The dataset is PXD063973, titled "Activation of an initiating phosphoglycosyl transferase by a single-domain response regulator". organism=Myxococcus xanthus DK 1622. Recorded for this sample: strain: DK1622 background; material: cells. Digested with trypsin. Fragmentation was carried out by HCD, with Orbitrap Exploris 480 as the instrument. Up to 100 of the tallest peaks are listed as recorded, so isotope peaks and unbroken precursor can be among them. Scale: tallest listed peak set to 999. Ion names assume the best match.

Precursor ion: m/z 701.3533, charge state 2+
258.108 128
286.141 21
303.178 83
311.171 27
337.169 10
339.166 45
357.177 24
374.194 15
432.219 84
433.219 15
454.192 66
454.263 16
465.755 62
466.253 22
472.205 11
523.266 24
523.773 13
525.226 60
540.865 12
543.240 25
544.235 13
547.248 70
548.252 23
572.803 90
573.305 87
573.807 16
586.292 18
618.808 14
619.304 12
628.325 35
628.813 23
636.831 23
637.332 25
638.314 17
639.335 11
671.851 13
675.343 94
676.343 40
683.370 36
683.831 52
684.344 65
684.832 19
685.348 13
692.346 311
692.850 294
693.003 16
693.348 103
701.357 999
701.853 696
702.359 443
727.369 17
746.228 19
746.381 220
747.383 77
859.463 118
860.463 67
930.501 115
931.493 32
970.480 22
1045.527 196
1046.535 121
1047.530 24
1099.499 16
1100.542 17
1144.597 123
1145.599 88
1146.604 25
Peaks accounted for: 701.357 -> precursor++ | 701.853 -> precursor++ iso1 | 702.359 -> precursor++ iso2 | 692.346 -> precursor-H2O++ | 692.850 -> precursor-H2O++ iso1 | 746.381 -> y6 | 1045.527 -> y9 | 258.108 -> b2 | 1144.597 -> y10 | 1046.535 -> y9 iso1 | 859.463 -> y7 | 930.501 -> y8 | 693.348 -> precursor-H2O++ iso2 | 675.343 -> y5 | 572.803 -> y10++ | 1145.599 -> y10 iso1 | 573.305 -> y10++ iso1 | 432.219 -> y3 | 303.178 -> y2 | 747.383 -> y6 iso1 | 547.248 -> y4 | 860.463 -> y7 iso1 | 454.192 -> b4-H2O | 465.755 -> y8++ | 525.226 -> b5-H2O | 339.166 -> b3-H2O | 676.343 -> y5 iso1 | 637.332 -> y11++ iso1 | 1146.604 -> y10 iso2 | 543.240 -> b5 | 1047.530 -> y9 iso2 | 523.266 -> y9++ | 357.177 -> b3 | 636.831 -> y11++ | 548.252 -> y4 iso1 | 970.480 -> b9 | 466.253 -> y8++ iso1 | 286.141 -> internal-VDA | 638.314 -> b6-H2O | 727.369 -> b7 | 573.807 -> y10++ iso2 | 433.219 -> y3 iso1 | 472.205 -> b4
Best match: EQVDALAKDEQR (almost certain)
PTMs: none
Matched intensity: 91%
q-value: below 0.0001
Measured neutral mass: 1400.692 Da
Order not fixed by the main ion series: Q11-R12